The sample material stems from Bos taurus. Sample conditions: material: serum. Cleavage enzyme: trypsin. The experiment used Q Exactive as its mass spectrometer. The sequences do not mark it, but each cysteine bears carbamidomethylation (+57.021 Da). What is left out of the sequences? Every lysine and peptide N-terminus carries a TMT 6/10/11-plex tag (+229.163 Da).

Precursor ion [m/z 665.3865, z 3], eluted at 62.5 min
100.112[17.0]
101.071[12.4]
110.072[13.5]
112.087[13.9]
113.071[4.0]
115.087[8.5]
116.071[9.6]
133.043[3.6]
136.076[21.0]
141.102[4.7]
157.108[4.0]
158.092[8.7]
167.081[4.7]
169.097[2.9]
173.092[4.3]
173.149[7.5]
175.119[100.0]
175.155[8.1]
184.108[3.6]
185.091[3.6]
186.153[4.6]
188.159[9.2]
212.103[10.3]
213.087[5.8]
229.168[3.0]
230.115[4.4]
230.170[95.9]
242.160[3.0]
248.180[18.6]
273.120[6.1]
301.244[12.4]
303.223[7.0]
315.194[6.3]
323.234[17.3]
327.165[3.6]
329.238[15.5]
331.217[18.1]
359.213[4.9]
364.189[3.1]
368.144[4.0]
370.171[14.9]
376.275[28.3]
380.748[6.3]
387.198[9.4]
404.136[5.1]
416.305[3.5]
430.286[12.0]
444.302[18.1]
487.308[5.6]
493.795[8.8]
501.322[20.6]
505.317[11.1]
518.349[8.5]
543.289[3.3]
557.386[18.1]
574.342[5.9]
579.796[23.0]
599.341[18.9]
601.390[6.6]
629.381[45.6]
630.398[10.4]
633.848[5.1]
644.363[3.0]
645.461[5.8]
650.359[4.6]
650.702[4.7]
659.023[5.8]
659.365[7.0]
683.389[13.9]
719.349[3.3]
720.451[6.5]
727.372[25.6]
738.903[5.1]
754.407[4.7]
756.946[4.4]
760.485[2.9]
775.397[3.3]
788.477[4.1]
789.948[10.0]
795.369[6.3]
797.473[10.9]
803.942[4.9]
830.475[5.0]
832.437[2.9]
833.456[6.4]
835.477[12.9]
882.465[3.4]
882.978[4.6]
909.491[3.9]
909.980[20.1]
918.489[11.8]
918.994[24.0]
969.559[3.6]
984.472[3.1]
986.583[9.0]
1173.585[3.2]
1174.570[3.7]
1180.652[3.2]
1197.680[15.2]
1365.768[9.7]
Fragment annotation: [(175.119, "y1 +R"), (645.461, "y3 +LK"), (323.234, "y3^2"), (760.485, "y4 +D"), (380.748, "y4^2"), (986.583, "y6 +PE"), (493.795, "y6^2"), (1197.680, "y8 +PN"), (599.341, "y8^2"), (1365.768, "y10 +PA"), (683.389, "y10^2"), (833.456, "y13^2 +TAQ"), (329.238, "b1 +V"), (430.286, "b2 +T"), (501.322, "b3 +A"), (629.381, "b4 +Q"), (797.473, "b6 +PA"), (157.108, "y1-18"), (158.092, "y1-17"), (969.559, "y6-17"), (1180.652, "y8-17"), (738.903, "y11-17^2"), (301.244, "a1"), (601.390, "a4"), (101.071, "imm(Q)"), (112.087, "imm(R-17)"), (230.170, "tag ion")]
Match: VTAQPAPNPEDLKR
ID confidence: 99%
Elemental formula: C82[13C]8H150N22[15N]2O26; Theoretical neutral mass: 1993.1362 Da; Backbone bonds with an ion: 9 of 13; Protein: Alpha-2-macroglobulin (A2M, Q7SIH1); Protein's organism: Bos taurus; Stretches of unproven order: P5-A6, P7-N8, P9-E10, L12-K13